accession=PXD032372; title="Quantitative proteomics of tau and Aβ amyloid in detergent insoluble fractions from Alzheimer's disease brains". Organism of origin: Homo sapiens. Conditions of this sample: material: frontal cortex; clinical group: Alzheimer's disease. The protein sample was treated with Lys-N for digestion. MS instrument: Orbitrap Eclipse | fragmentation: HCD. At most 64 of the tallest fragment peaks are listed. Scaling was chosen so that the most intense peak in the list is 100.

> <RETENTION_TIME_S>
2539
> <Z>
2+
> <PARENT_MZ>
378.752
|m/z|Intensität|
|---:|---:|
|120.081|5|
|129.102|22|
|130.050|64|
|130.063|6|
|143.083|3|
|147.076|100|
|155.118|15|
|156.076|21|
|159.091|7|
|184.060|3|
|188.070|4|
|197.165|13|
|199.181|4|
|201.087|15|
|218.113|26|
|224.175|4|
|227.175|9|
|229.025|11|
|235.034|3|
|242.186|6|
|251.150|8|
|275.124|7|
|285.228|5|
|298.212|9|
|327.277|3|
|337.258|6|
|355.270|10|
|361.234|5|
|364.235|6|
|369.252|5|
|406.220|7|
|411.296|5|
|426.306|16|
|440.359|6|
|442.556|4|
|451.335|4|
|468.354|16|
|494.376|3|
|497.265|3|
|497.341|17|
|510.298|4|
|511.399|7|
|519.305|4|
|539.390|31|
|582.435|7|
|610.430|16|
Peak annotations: 147.08 = y1 +Q; 218.11 = y2 +A; 242.19 = b2 +KL; 355.27 = b3 +L; 468.35 = b4 +I; 539.39 = b5 +A; 610.43 = b6 +A; 130.05 = y1-NH3; 201.09 = y2-NH3; 224.18 = b2-H2O; 337.26 = b3-H2O; 327.28 = a3; 440.36 = a4; 511.40 = a5; 582.44 = a6; 143.08 = int AA; 199.18 = int LL-CO; 227.18 = int LL; 298.21 = int LIA; 369.25 = int LIAA; 411.30 = int LLIA
Match: KLLIAAQ
Confidence: confident
Modified residues: none
Elemental formula: C35H65N9O9
Theoretical neutral mass: 755.4905 Da
Matched intensity: 63%
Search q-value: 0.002